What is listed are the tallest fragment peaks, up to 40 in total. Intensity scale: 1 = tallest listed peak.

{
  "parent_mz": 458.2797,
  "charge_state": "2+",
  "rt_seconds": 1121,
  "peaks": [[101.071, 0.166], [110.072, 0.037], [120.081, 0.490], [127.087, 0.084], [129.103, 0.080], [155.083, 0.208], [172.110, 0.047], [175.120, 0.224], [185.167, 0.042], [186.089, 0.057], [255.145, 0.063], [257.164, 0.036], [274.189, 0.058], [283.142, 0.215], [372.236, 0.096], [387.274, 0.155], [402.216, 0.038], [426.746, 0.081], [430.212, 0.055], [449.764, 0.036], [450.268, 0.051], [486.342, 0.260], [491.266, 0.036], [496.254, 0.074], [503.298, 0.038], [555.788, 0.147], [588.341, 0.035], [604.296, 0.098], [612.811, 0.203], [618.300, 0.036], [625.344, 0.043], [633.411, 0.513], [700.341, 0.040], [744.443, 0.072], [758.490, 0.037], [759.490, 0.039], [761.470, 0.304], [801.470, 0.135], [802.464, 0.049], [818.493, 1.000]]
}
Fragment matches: y1 (175.120); y2 (274.189); y3 (387.274); y4 (486.342); y5 (633.411); y6 (761.470); y7 (818.493); b2 (155.083); b3 (283.142); b4 (430.212); y2-NH3 (257.164); y6-NH3 (744.443); y7-NH3 (801.470); a2 (127.087); a3 (255.145); a4 (402.216); precursor-NH3^2+ (449.764); int GQ (186.089); imm Q (101.071); imm F (120.081)
What it could be:
1. PGQFVIVR	firm, 99%
Calculated monoisotopic mass: 914.5338 Da; Matched intensity: 76%; From protein: Cytochrome-c3 hydrogenase, gamma subunit (DEACI_2508, A0A8S0WPS0); Protein positions: 32-39; Protein's organism: Acididesulfobacillus acetoxydans

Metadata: The sample originates from Acididesulfobacillus acetoxydans. Experimental condition: strain: DSM 29876; material: cells; medium: anoxic basal medium with glycerol and yeast extract; time: mid-exponential phase; treatment: sulfate as electron acceptor (20 mM sulfate). Proteolysis: trypsin. The measurements used Orbitrap Exploris 480 as the mass spectrometer and HCD for fragmentation.